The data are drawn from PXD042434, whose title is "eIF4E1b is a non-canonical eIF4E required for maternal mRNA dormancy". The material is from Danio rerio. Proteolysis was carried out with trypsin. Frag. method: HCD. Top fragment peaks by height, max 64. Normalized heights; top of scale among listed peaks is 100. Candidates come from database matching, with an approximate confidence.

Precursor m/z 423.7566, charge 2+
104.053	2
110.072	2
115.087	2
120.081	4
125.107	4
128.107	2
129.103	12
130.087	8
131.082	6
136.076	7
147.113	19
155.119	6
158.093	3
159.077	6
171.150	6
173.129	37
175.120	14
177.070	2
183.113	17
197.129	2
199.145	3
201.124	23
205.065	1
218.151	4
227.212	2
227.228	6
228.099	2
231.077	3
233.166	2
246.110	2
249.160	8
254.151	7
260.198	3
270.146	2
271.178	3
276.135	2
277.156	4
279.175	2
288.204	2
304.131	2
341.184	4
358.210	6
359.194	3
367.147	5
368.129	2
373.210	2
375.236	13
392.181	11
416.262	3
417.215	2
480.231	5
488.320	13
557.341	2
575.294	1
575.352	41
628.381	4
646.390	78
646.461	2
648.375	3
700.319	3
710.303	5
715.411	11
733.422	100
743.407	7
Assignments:
175.120  y_1 +R
288.204  y_2 +L
375.236  y_3 +S
488.320  y_4 +L
575.352  y_5 +S
646.390  y_6 +A
733.422  y_7 +S
201.124  b_2 +LS
359.194  b_4 +AS
158.093  y_1-NH3
271.178  y_2-NH3
358.210  y_3-NH3
557.341  y_5-H2O
279.175  y_5-H2O++
628.381  y_6-H2O
715.411  y_7-H2O
183.113  b_2-H2O
254.151  b_3-H2O
341.184  b_4-H2O
173.129  a_2
131.082  int(SA-CO)
159.077  int(SA)
228.099  int(SAS-H2O)
246.110  int(SAS)
Ranking: {"LSASLSLR": 0.99}
Elemental formula: C36H67N11O12; Calculated monoisotopic mass: 845.4971 Da; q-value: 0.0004; Protein match: Eukaryotic translation initiation factor 4 gamma 3 isoform X1 (eif4g3a, A0A8M3BDQ6); Taxon: Danio rerio; Order not shown by the fragments: none